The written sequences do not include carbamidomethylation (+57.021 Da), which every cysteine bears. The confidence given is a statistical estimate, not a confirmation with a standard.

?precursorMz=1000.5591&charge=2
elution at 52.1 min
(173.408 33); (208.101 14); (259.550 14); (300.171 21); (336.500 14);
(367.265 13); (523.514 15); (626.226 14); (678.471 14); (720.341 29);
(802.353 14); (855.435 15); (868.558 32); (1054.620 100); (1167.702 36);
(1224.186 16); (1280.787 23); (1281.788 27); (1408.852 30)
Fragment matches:
y8: 868.558
y10 +GE: 1054.620
y11 +I: 1167.702
y12 +L: 1280.787
y14 +GA: 1408.852
b2 +LW: 300.171
b6: 720.341
y12 isotope: 1281.788
Likeliest peptide: LWYEGALIGEPVLAELVK (90%)
Mods: none; Chemical formula: C96H150N20O26; Mass error: +0.3 ppm; Intensity explained: 63%; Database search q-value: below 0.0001; Protein: DL-methionine transporter ATP-binding subunit (FEAC_07280, A0A0D8FWE3); Order taken from the database: L1-W2, Y3-E4, G5-A6, G9-E10, P11-K18

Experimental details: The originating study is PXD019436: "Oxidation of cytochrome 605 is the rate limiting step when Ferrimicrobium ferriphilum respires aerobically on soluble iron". The sample comes from Ferrimicrobium acidiphilum DSM 19497. Sample conditions: strain: DSM 19497; material: cells. Peptides were generated by digestion with trypsin. Fragment spectra were generated by HCD and measured on Orbitrap Fusion.